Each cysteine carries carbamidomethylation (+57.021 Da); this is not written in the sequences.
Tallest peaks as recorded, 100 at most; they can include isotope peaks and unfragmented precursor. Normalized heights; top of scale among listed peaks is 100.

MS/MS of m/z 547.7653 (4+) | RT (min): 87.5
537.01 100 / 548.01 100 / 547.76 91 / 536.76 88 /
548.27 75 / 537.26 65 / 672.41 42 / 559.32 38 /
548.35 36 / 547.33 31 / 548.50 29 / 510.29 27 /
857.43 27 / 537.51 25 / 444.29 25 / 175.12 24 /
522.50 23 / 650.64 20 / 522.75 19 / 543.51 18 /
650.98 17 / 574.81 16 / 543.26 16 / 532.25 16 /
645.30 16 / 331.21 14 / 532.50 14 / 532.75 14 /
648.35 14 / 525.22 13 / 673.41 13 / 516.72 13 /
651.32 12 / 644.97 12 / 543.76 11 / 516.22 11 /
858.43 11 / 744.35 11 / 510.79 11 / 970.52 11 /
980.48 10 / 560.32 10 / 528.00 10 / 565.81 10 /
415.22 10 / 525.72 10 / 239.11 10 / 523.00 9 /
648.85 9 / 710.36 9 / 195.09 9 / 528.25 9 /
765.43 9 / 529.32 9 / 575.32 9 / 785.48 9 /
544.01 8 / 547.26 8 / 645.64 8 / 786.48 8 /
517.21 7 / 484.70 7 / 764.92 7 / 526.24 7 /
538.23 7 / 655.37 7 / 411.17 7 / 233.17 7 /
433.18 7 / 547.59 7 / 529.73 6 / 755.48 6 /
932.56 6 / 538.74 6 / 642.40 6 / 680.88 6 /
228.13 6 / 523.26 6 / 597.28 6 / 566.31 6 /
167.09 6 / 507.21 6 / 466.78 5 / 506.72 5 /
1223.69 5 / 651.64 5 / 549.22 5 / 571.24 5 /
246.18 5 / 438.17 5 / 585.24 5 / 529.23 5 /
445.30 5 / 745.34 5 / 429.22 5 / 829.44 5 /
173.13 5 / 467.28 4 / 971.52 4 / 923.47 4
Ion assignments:
175.12	y1
239.11	b2
438.17	b7-H2O^2
466.78	y7^2
467.28	y7^2 isotope
510.29	y8^2
510.79	y8^2 isotope
522.50	y16^4
522.75	y16^4 isotope
523.00	y16^4 2nd isotope
523.26	y16^4 3rd isotope
543.26	precursor-H2O^4
543.51	precursor-NH3^4
543.76	precursor-NH3^4 isotope
544.01	precursor-NH3^4 2nd isotope
565.81	y9-H2O^2
566.31	y9-H2O^2 isotope
574.81	y9^2
575.32	y9^2 isotope
585.24	b9^2
648.35	y10^2
648.85	y10^2 isotope
650.64	y15^3
650.98	y15^3 isotope
651.32	y15^3 2nd isotope
651.64	y15^3 3rd isotope
655.37	y5-NH3
785.48	y6
932.56	y7
Likeliest peptide: THNLEPYFESFINNLRR + a potassium ion in place of a proton (+37.956 Da) (site open)
Estimated confidence: highly likely, 90%
Not ruled out: none
From protein: Keratin, type II cytoskeletal 1 (KRT1, P04264); Location: 224-240; Organism: Homo sapiens

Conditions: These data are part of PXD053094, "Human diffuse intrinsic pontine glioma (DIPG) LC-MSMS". Organism(s): Homo sapiens. The enzyme used for digestion was trypsin. Precursors were fragmented using HCD; instrument: Q Exactive HF.